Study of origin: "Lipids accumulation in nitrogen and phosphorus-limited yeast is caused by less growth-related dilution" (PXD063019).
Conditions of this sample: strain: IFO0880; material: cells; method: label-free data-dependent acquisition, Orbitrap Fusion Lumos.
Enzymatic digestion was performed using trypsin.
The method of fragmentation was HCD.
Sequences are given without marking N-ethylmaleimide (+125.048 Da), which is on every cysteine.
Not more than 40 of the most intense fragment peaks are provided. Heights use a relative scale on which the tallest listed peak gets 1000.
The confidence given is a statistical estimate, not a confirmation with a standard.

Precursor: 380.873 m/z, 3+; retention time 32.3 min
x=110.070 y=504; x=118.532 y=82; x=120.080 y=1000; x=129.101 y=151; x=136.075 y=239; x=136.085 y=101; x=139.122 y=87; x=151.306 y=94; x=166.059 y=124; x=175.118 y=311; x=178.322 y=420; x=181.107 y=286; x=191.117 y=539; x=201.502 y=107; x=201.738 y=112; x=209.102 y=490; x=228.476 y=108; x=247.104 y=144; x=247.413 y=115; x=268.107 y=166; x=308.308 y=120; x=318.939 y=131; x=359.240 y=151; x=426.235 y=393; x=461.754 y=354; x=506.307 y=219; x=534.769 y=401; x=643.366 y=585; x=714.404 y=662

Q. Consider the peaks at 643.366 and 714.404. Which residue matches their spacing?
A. The residue mass of alanine (A) is 71.037, which matches the gap of 71.038.

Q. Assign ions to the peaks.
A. imm. F = 120.080, y_6 = 714.404, y_5 = 643.366, a_2 = 191.117, imm. H = 110.070, AH internal = 209.102, y_7++ = 426.235, y_8++ = 461.754, y_1 = 175.118, AH-CO internal = 181.107, y_4 = 506.307, y_3 = 359.240

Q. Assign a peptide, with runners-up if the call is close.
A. AFAHAHFLAR
Probability: 0.99

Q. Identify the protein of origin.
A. 60S ribosomal protein l3 (Rt10032_c17g5922, A0A511KPN8, Rhodotorula toruloides), residues 869 to 878; the same sequence is also encoded elsewhere (other genes: 2).

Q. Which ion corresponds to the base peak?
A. The peak at m/z 120.080 comes from imm. F, that is, the immonium ion of phenylalanine.

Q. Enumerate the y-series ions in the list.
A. y1, y3, y4, y5, y6, y7 and y8.